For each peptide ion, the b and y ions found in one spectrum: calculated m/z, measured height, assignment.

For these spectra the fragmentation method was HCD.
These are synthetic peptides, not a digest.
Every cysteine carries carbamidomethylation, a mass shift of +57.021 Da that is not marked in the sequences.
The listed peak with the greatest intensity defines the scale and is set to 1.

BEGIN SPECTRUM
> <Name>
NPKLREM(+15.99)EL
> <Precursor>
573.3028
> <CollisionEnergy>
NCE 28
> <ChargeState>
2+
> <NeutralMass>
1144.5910
|m/z|intensité|attribution|
|---|---|---|
|132.102|0.030|y1|
|212.103|0.040|b2|
|261.145|0.020|y2|
|340.198|0.050|b3|
|408.180|0.020|y3|
|443.234|0.040|b7^2|
|453.282|0.040|b4|
|467.755|0.540|y7^2|
|507.755|0.180|b8^2|
|516.281|1.000|y8^2|
|609.383|0.030|b5|
|693.324|0.140|y5|
|738.426|0.030|b6|
|806.408|0.320|y6|
|885.461|0.020|b7|
|934.503|0.170|y7|
|1031.555|0.050|y8|
END SPECTRUM

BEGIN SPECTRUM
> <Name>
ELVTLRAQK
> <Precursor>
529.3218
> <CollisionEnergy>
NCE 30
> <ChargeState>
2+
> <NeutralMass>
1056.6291
|m/z|intensité|attribution|
|---|---|---|
|147.113|0.310|y1|
|243.134|0.560|b2|
|342.202|0.070|b3|
|346.208|0.040|y3|
|358.724|0.140|y6^2|
|408.259|0.340|y7^2|
|464.801|0.190|y8^2|
|502.310|0.170|y4|
|615.394|0.190|y5|
|716.441|1.000|y6|
|815.510|0.690|y7|
|911.531|0.120|b8|
END SPECTRUM

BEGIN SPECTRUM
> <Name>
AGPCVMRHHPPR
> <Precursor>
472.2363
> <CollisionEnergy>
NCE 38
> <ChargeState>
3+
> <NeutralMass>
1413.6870
|m/z|intensité|attribution|
|---|---|---|
|129.066|0.100|b2|
|175.119|0.390|y1|
|185.116|0.030|y3^2|
|226.119|0.030|b3|
|253.645|0.050|y4^2|
|272.172|0.120|y2|
|369.224|0.720|y3|
|400.225|0.280|y6^2|
|465.746|0.190|y7^2|
|506.283|0.120|y4|
|515.280|0.400|y8^2|
|595.295|1.000|y9^2|
|643.342|0.120|y5|
|643.821|0.240|y10^2|
|672.332|0.160|y11^2|
|909.418|0.030|b8|
END SPECTRUM

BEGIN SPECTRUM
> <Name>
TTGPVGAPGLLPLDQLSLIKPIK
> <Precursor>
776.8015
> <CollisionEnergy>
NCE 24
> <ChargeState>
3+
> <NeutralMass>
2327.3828
|m/z|intensité|attribution|
|---|---|---|
|147.113|0.050|y1|
|203.103|0.080|b2|
|357.250|0.060|y3|
|399.776|0.020|y7^2|
|456.245|0.070|b5|
|456.318|0.010|y8^2|
|485.345|0.030|y4|
|513.267|0.020|b6|
|520.347|0.020|y9^2|
|584.304|0.100|b7|
|598.429|0.020|y5|
|682.929|0.120|y12^2|
|711.513|0.020|y6|
|739.471|0.050|y13^2|
|798.545|0.060|y7|
|824.524|0.010|y15^2|
|851.462|0.040|b10|
|873.050|1.000|y16^2|
|908.569|0.150|y17^2|
|937.080|0.430|y18^2|
|964.546|0.050|b11|
|986.614|0.060|y19^2|
|1035.140|0.070|y20^2|
|1039.687|0.020|y9|
|1063.651|0.230|y21^2|
|1364.851|0.070|y12|
END SPECTRUM

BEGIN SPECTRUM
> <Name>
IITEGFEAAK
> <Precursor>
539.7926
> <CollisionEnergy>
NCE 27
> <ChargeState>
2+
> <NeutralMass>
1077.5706
|m/z|intensité|attribution|
|---|---|---|
|218.150|0.010|y2|
|227.175|0.250|b2|
|289.187|0.030|y3|
|328.223|0.030|b3|
|418.230|0.020|y4|
|426.709|0.040|y8^2|
|483.251|0.010|y9^2|
|565.298|0.010|y5|
|622.320|0.150|y6|
|751.362|0.110|y7|
|852.410|1.000|y8|
|965.494|0.090|y9|
END SPECTRUM

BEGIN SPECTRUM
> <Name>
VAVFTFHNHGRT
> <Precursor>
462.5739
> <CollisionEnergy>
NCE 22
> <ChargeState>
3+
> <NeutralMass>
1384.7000
|m/z|intensité|attribution|
|---|---|---|
|120.066|0.030|y1|
|171.113|0.240|b2|
|270.181|0.050|b3|
|361.178|0.010|y6^2|
|434.712|0.050|y7^2|
|470.247|0.010|y4|
|485.236|0.160|y8^2|
|558.770|0.560|y9^2|
|584.290|0.020|y5|
|608.305|1.000|y10^2|
|643.823|0.530|y11^2|
|721.349|0.010|y6|
|868.417|0.010|y7|
|969.465|0.010|y8|
END SPECTRUM